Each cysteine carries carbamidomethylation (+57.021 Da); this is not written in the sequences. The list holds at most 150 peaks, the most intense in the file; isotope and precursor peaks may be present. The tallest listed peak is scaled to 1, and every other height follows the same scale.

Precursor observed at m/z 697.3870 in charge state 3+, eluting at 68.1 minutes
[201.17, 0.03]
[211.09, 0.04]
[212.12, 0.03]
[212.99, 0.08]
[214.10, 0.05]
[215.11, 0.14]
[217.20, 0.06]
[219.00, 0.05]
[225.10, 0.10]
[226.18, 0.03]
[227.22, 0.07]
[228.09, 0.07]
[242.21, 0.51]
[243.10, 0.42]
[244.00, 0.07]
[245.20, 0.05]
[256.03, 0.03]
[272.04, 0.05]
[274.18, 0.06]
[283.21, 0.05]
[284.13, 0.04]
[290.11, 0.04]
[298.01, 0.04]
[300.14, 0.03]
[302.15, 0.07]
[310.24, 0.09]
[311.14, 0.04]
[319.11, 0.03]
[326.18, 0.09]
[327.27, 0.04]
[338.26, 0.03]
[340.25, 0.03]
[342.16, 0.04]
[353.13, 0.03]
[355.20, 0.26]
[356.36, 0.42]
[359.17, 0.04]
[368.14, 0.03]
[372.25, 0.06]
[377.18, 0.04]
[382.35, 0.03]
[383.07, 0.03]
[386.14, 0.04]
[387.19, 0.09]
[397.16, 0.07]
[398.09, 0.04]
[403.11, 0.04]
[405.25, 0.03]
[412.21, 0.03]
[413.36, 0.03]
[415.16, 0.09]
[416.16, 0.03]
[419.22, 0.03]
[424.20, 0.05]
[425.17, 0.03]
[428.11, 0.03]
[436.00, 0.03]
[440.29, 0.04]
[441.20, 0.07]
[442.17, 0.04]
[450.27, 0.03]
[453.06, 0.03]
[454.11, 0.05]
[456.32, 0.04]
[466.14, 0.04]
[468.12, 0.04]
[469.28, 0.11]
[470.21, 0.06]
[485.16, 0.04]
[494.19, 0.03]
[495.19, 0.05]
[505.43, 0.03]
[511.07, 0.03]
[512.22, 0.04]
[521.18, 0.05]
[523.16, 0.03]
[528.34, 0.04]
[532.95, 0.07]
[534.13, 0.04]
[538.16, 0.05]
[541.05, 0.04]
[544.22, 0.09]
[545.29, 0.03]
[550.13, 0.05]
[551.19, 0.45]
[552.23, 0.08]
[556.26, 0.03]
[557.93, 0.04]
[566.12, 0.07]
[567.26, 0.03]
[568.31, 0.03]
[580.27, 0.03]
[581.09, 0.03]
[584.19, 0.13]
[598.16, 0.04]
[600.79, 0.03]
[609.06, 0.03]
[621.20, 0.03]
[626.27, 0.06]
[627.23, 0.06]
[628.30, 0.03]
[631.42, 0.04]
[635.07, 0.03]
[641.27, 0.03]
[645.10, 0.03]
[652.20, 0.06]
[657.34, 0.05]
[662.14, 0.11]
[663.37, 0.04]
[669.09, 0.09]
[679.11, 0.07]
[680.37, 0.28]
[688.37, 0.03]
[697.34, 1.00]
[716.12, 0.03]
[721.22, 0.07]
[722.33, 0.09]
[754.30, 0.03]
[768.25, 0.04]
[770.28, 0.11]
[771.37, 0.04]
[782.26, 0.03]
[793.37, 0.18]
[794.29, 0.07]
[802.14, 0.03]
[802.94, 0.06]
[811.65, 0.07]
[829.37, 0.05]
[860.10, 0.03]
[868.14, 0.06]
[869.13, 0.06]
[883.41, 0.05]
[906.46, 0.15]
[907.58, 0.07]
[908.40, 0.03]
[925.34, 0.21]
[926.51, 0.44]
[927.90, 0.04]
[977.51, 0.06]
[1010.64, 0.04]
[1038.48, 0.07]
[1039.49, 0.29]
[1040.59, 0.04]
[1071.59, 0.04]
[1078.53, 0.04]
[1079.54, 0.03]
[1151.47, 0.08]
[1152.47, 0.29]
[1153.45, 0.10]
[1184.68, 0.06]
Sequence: IELLPFGIETALIEPGSYK
Estimated confidence: 99%
PTMs: none | Monoisotopic mass: 2089.1347 Da | Precursor mass error: +2.1 ppm | Explained intensity: 23% | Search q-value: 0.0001 | From protein: Uncharacterized oxidoreductase YusZ (yusZ, P37959) | Organism: Bacillus subtilis | Measured neutral mass: 2089.139 Da
What each peak is: {"551.19": "y5", "356.36": "b3", "680.37": "y6", "793.37": "y7", "906.46": "y8", "215.11": "a2", "770.28": "b7 or b14^2", "469.28": "b4", "225.10": "b2-H2O", "310.24": "y2", "552.23": "y5+i", "397.16": "y3", "794.29": "y7+i", "811.65": "y15^2", "907.58": "y8+i", "1184.68": "b11", "868.14": "y16^2", "977.51": "y9", "454.11": "y4", "883.41": "b8", "1078.53": "y10", "1079.54": "y10+i"}

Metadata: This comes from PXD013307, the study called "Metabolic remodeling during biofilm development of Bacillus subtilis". Sampled organism(s): Bacillus subtilis subsp. subtilis NCIB 3610 = ATCC 6051 = DSM 10. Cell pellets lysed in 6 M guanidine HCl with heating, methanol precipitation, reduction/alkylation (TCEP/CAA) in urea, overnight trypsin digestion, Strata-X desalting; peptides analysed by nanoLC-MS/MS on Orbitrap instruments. Recorded for this sample: strain: NCIB 3610; material: pellicle biofilm cells; time: 32 h. The protein sample was treated with trypsin for digestion. Spectra were acquired by HCD fragmentation. Low-resolution MS/MS; allow 0.5 m/z on fragment masses.